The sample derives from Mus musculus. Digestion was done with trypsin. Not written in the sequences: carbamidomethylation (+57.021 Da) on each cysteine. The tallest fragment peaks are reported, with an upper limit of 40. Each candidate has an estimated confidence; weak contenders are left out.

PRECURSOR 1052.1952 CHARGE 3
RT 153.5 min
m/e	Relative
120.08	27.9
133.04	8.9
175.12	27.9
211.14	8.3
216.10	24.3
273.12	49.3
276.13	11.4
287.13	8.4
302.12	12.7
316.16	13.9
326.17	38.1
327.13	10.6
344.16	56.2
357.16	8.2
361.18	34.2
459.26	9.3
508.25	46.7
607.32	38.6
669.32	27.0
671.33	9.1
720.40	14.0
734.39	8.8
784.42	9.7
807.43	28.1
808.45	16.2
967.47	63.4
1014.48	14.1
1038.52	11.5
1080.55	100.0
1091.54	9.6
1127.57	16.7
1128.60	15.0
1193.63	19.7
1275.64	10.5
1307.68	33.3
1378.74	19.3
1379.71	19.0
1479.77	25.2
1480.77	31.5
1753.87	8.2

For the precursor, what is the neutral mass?
It comes to 3153.564 Da, via (m/z − 1.00728) × 3.

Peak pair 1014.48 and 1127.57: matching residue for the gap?
gap=113.09; residue=leucine or isoleucine (L/I); residue mass=113.08

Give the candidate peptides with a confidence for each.
SQGAPLDPTFLFQCITANIICSIVFGER
Assignment confidence: confident

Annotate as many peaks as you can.
immonium F 120.08 | immonium C(cam) 133.04 | y1 175.12 | PL internal 211.14 | b2 216.10 | b3 273.12 | FQ internal 276.13 | y2-NH3 287.13 | a4 316.16 | PLD internal 326.17 | b4-NH3 327.13 | b4 344.16 | y3 361.18 | PTFL internal 459.26 | y4 508.25 | y5 607.32 | b7 669.32 | y6 720.40 | PTFLFQ internal 734.39 | y7 807.43 | y8 967.47 | b10 1014.48 | y9 1080.55 | b11 1127.57 | y10 1193.63 | y11 1307.68 | y13 1479.77 | y13 13C 1480.77

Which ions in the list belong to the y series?
y1, y3, y4, y5, y6, y7, y8, y9, y10, y11 and y13.